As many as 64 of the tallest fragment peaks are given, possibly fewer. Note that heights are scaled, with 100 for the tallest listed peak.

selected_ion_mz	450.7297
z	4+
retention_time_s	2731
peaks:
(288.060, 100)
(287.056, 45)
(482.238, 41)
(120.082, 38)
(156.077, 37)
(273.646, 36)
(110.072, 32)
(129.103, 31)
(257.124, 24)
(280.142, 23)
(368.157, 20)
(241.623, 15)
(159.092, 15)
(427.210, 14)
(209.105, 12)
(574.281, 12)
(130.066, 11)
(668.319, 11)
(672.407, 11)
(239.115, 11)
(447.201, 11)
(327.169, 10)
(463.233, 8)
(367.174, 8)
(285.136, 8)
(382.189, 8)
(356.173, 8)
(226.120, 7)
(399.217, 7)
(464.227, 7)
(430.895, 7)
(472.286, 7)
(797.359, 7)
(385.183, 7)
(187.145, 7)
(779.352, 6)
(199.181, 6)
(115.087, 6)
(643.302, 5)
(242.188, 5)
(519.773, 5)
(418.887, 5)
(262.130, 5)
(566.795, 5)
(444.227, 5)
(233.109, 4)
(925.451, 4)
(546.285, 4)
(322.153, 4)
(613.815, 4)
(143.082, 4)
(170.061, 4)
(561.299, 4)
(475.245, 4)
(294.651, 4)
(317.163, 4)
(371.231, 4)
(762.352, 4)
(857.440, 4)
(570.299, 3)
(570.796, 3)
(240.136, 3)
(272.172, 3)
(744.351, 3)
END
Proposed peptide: AAHFFSTLKEWPQTH
Probability: 0.99
PTMs: none
Molecular formula: C85H118N22O22
Mass error: +5.9 ppm
Observed mass: 1798.890 Da
Order not fixed by the main ion series: none
Matched peaks:
y1 156.077
y2 257.124
y3 385.183
y4 482.238
y4++ 241.623
y5 668.319
y6 797.359
y7 925.451
y7++ 463.233
y8++ 519.773
y9++ 570.299
y10++ 613.815
b2 143.082
b3 280.142
b4 427.210
b5 574.281
b10++ 566.795
y2-H2O 239.115
y3-H2O 367.174
y3-NH3 368.157
y4-H2O 464.227
y4-NH3++ 233.109
y6-H2O 779.352
y9-H2O++ 561.299
b3-H2O 262.130
b6-H2O 643.302
b6-H2O++ 322.153
b7-H2O 744.351
b8-H2O 857.440
a2 115.087
a4 399.217
a5 546.285
int AH 209.105
int PQ 226.120
int LK 242.188
int HF 285.136
int PQT 327.169
int AHF 356.173
int LKE 371.231
int KEW 444.227
imm H 110.072
imm F 120.082
imm W 159.092
y9++ 13C 570.796

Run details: The sample was obtained from Homo sapiens. Ions fragmented via HCD.